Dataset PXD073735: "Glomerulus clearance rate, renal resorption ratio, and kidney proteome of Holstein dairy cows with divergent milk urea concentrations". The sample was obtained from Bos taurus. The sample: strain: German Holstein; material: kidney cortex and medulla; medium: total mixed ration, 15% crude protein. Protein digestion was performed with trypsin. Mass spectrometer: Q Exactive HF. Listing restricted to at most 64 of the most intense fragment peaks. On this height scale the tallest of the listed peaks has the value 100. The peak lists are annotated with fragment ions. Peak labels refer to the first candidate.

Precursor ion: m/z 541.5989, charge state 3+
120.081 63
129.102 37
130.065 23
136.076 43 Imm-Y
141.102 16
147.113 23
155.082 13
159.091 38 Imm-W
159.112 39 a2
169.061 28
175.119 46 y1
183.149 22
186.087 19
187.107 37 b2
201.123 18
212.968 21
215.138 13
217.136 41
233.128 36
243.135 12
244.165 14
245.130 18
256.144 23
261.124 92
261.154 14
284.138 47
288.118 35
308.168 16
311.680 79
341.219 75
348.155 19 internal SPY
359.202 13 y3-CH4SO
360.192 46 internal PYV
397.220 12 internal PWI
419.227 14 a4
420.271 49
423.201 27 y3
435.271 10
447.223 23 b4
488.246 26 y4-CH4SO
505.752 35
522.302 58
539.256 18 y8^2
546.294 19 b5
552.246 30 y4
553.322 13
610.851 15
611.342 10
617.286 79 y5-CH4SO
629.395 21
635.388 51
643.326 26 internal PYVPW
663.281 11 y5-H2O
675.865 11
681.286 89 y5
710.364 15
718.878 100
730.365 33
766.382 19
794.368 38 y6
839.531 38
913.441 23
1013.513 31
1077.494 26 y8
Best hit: VSPYVPWIEETM[Oxidation]R
Reliability: 99%
Mods: oxidation on M12
Molecular formula: C74H111N17O22S
Precursor mass error: -3.8 ppm
Matched intensity: 35%
From protein: Plasminogen (PLG, P06868)
Residues: 798-810
Neutral mass: 1621.775 Da
Order not shown by the fragments: V1-S2, P3-Y4, P6-W7, T11-M12